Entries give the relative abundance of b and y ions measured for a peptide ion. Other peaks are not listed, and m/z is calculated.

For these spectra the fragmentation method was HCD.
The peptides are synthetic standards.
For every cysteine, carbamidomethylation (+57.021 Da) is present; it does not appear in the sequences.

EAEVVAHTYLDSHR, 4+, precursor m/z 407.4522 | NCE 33
156.593(24) = y2++
175.119(60) = y1
200.109(57) = y3++
201.087(14) = b2
257.622(9) = y4++
312.178(27) = y2
314.164(6) = y5++
343.502(21) = y8+++
367.181(14) = y9+++
395.696(3) = y6++
399.210(100) = y3
400.204(27) = y10+++
429.198(2) = b4
446.220(9) = y7++
514.237(100) = y4
514.749(34) = y8++
528.266(2) = b5
550.268(24) = y9++
599.802(17) = y10++
627.321(42) = y5
649.336(2) = y11++
790.384(41) = y6
891.432(52) = y7
1028.491(4) = y8
1099.528(2) = y9

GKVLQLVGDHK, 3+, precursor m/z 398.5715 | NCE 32
147.113(16) = y1
186.124(30) = b2
263.671(11) = b5++
278.148(12) = y5++
284.172(62) = y2
285.192(8) = b3
320.213(2) = b6++
456.220(100) = y4
526.335(31) = b5
555.289(67) = y5
639.419(27) = b6
668.373(29) = y6
796.431(5) = y7

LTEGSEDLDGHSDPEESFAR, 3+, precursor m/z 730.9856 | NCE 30
175.119(19) = y1
215.139(54) = b2
246.156(10) = y2
393.224(4) = y3
401.203(4) = b4
418.201(11) = y7++
480.257(20) = y4
587.760(7) = y10++
609.299(15) = y5
616.271(17) = y11++
673.784(16) = y12++
787.840(23) = y14++
835.394(100) = y7
852.361(15) = y15++
895.877(25) = y16++
924.388(79) = y17++
950.421(18) = y8
988.909(71) = y18++
1037.453(41) = y9
1039.433(41) = y19++
1174.512(9) = y10
1231.534(20) = y11
1346.561(9) = y12

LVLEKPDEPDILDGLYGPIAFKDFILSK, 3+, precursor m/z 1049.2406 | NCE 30
147.113(21) = y1
213.160(100) = b2
234.145(51) = y2
326.244(39) = b3
347.229(30) = y3
455.286(29) = b4
460.313(14) = y4
534.808(4) = y9++
568.795(17) = b10++
583.381(8) = b5
607.381(23) = y5
625.337(10) = b11++
639.876(34) = y11++
668.387(43) = y12++
681.879(4) = b12++
722.408(24) = y6
739.393(5) = b13++
749.919(26) = y13++
767.904(13) = b14++
795.461(8) = b7
834.972(10) = y15++
850.503(20) = y7
997.572(30) = y8
1068.609(39) = y9
1111.609(10) = y20++
1136.583(43) = b10
1181.693(4) = y10
1233.644(5) = y22++
1249.667(30) = b11
1270.170(5) = b23++
1278.746(39) = y11
1282.170(29) = y23++
1335.767(64) = y12
1362.751(6) = b12
1477.778(12) = b13
1498.830(36) = y13
1647.884(9) = b15
1668.936(11) = y15
1783.963(9) = y16
1867.969(4) = b17